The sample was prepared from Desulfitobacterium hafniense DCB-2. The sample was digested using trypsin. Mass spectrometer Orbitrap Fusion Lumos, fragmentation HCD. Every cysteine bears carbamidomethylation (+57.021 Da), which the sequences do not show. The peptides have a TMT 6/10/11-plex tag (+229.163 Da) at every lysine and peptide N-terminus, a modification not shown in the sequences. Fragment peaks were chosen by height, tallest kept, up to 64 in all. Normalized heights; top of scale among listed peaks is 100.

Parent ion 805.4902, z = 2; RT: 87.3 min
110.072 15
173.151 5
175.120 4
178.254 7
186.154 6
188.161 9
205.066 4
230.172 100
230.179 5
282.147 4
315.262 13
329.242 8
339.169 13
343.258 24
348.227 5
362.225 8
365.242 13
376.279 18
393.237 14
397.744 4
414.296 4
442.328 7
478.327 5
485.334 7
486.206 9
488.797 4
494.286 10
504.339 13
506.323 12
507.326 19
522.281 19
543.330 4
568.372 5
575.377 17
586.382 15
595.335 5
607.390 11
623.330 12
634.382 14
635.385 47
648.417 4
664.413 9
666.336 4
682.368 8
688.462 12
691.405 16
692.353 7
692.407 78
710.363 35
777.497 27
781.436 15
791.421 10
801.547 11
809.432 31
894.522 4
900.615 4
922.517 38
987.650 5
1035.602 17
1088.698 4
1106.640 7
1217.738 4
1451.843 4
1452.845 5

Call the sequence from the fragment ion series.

Neutral mass 1608.966 Da (precursor m/z 805.4902, 2+).

The y series is read from the C-terminus and starts from water plus a proton (19.018):
y1 376.279: +357.261 = K(+229.16)
y2 504.339: +128.060 = Q
y3 575.377: +71.038 = A
y4 688.462: +113.085 = L/I
y5 801.547: +113.085 = L/I
y6 900.615: +99.068 = V
y7 987.650: +87.035 = S
y8 1088.698: +101.048 = T
y9 1217.738: +129.040 = E
What is left from the last y ion to MH+: 392.24 = Y with the terminal +229.16

Stepping through the b ions from the N-terminus, beginning from a proton (1.007):
b1 393.237: +392.230 = Y with the terminal +229.16
b2 522.281: +129.044 = E
b3 623.330: +101.049 = T
b4 710.363: +87.033 = S
b5 809.432: +99.069 = V
b6 922.517: +113.085 = L/I
b7 1035.602: +113.085 = L/I
b8 1106.640: +71.038 = A
From: last b ion; to: whole peptide (MH+ - H2O); difference: 485.32 = a gap that could be K(+229.16) + Q

The spectrum matches YETSVLLAQK, whose calculated mass is 1608.949 Da. The ladders do not distinguish L from I.

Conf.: 99%
Labelled peaks: 230.17 -> tag ion, 922.52 -> b6, 710.36 -> b4, 809.43 -> b5, 522.28 -> b2, 376.28 -> y1, 1035.60 -> b7, 575.38 -> y3, 781.44 -> a5, 393.24 -> b1, 504.34 -> y2, 365.24 -> a1, 688.46 -> y4, 623.33 -> b3, 801.55 -> y5, 791.42 -> b5-H2O, 494.29 -> a2, 682.37 -> a4, 692.35 -> b4-H2O, 1106.64 -> b8, 987.65 -> y7, 595.34 -> a3, 894.52 -> a6, 900.62 -> y6, 1088.70 -> y8, 1217.74 -> y9